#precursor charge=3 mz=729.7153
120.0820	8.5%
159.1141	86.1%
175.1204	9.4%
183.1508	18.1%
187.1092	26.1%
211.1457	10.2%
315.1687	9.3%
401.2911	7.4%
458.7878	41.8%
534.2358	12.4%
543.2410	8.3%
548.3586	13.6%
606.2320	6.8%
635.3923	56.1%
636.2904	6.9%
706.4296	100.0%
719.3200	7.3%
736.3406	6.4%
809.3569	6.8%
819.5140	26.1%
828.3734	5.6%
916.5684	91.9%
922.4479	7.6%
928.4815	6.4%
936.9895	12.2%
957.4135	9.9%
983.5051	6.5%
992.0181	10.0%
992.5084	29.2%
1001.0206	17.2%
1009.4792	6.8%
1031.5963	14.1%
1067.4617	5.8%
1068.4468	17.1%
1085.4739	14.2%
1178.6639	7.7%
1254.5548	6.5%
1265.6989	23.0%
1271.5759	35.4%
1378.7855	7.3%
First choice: SVQENNHLSFDPLASFILR
Estimated probability: 99%
Lower-ranked matches: none found
Modified residues: none
Theoretical neutral mass: 2186.1120 Da
Error: +5.5 ppm
Intensity explained: 88%
Bond coverage: 13 of 18
Protein: Transmembrane protein 62 (TMEM62, Q0P6H9)
Measured neutral mass: 2186.124 Da
Order not fixed by the main ion series: S1-V2, E4-H7
Explained peaks:
120.0820	8.5% "immonium F"
159.1141	86.1% "a2"
175.1204	9.4% "y1"
183.1508	18.1% "internal PL-28"
187.1092	26.1% "b2"
211.1457	10.2% "internal PL"
315.1687	9.3% "b3"
401.2911	7.4% "y3"
458.7878	41.8% "y8(2+)"
534.2358	12.4% "?"
543.2410	8.3% "?"
548.3586	13.6% "y4"
606.2320	6.8% "?"
635.3923	56.1% "y5"
636.2904	6.9% "b11(2+)"
706.4296	100.0% "y6"
719.3200	7.3% "?"
736.3406	6.4% "?"
809.3569	6.8% "b7"
819.5140	26.1% "y7"
828.3734	5.6% "?"
916.5684	91.9% "y8"
922.4479	7.6% "b8"
928.4815	6.4% "y16-17(2+)"
936.9895	12.2% "y16(2+)"
957.4135	9.9% "?"
983.5051	6.5% "?"
992.0181	10.0% "y17-18(2+)"
992.5084	29.2% "y17-17(2+)"
1001.0206	17.2% "y17(2+)"
1009.4792	6.8% "b9"
1031.5963	14.1% "y9"
1067.4617	5.8% "?"
1068.4468	17.1% "?"
1085.4739	14.2% "?"
1178.6639	7.7% "y10"
1254.5548	6.5% "b11-17"
1265.6989	23.0% "y11"
1271.5759	35.4% "b11"
1378.7855	7.3% "y12"

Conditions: The sample was prepared from Homo sapiens. Fragment ions were generated by HCD.